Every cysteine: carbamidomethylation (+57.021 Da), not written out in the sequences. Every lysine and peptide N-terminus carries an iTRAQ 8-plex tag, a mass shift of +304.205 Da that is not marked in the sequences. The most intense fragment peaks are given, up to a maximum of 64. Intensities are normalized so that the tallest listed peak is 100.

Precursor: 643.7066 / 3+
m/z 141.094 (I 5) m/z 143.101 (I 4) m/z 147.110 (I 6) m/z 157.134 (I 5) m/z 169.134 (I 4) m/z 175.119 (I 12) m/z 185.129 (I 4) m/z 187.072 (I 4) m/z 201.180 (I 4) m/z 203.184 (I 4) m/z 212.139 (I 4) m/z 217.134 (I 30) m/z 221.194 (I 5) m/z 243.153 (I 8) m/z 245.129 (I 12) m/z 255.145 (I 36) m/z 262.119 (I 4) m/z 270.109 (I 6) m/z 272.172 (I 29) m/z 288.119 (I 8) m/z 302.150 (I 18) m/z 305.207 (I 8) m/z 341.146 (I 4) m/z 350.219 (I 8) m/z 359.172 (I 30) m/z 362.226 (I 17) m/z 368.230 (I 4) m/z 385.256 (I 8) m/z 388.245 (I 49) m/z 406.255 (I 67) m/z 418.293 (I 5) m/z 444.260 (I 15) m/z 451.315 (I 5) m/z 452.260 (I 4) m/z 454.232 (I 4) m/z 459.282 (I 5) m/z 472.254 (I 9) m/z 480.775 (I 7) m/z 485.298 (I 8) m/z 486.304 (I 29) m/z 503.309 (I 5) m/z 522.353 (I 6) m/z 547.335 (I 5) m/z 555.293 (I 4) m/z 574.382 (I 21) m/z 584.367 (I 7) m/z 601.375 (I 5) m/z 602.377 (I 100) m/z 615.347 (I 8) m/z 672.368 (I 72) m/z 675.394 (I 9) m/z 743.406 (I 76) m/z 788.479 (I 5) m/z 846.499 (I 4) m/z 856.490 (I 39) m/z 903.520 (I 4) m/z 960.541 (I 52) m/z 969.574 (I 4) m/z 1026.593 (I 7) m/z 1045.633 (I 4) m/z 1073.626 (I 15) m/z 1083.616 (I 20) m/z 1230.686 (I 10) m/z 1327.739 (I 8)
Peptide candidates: {"TPVPFGGLLAGETLPR": "very high, 99%"}
Modifications: only the fixed ones
Calculated mass: 1928.1038 Da
Error: -3.0 ppm
Matched intensity: 72%
Bonds covered: 14 of 15
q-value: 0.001
Neutral mass: 1928.098 Da
Order not fixed by the main ion series: T1-P2
Peaks accounted for:
602.38	b3
743.41	y7
672.37	y6
960.54	b7
856.49	y8
255.15	y2-NH3
359.17	internal PFGG
217.13	internal PF-CO
272.17	y2
486.30	y4
574.38	a3
1083.62	y11
302.15	internal PFG
1073.63	b8
245.13	internal PF
175.12	y1
1230.69	y12
472.25	internal PFGGL
615.35	y5
385.26	y3
288.12	internal GET
1327.74	y13
1026.59	y10
584.37	b3-H2O
270.11	internal GET-H2O
503.31	b2
157.13	internal LA-CO
969.57	y9
187.07	internal GE
555.29	internal PVPFGG
846.50	b5
185.13	internal LA
1045.63	a8
368.23	y3-NH3
903.52	b6
262.12	internal FGG

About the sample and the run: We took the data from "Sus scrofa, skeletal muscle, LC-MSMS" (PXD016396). The specimen is from Sus scrofa domesticus. Muscle lysed in SDS/urea buffer with PMSF, reduced with TCEP, alkylated with iodoacetamide, trypsin digested, iTRAQ 8-plex labelled, pooled and fractionated; nano-LC-MS/MS on an Orbitrap instrument. The sample: run type: fraction series; strain: Duroc x Landrace x Large White crossbred; material: longissimus dorsi skeletal muscle; multiplexed diets: control (1.31% lysine), lysine deficiency (0.83% lysine), lysine rescue, pooled reference; fraction: 12. The digestion used trypsin. Note that the data were acquired on Orbitrap Fusion with HCD fragmentation.